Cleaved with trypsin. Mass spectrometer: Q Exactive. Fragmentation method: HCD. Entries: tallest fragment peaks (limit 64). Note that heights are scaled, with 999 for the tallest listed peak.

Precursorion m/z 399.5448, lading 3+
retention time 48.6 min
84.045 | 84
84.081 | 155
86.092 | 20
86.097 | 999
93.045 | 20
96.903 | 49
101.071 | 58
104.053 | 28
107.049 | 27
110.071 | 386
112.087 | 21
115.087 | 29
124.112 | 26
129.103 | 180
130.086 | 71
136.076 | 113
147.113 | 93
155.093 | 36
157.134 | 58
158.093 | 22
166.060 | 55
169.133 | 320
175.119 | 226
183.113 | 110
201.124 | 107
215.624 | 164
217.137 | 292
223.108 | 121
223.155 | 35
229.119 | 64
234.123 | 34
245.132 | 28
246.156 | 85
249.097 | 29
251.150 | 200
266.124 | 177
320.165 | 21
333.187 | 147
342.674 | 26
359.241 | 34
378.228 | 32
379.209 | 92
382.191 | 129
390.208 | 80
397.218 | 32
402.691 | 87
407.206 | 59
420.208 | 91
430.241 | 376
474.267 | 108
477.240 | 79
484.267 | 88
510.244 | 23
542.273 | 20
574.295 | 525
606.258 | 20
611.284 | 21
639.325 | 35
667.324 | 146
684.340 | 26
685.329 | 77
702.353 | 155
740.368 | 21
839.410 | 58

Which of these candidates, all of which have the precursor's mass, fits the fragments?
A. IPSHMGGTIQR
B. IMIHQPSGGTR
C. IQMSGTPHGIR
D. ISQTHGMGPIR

Best fit: B
The number of matched b and y ions is 2 for A, 10 for B, 2 for C and 3 for D.

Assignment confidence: very high, 99%
Peak annotations: L/I immonium 86.097, y6 574.295, H immonium 110.071, a2 217.137, y1 175.119, int(IH) 251.150, int(HQ) 266.124, y7 702.353, y3 333.187, int(MIH) 382.191, int(IHQ) 379.209, y8^2+ 420.208, Q-NH3 immonium 84.045, y4 390.208, y5 477.240, y7-NH3 685.329, y8 839.410, Q immonium 101.071, int(IH-CO) 223.155, b2 245.132, M immonium 104.053, y7-H2O^2+ 342.674, y7-H2O 684.340, y1-NH3 158.093, R-NH3 immonium 112.087, y10^2+ 542.273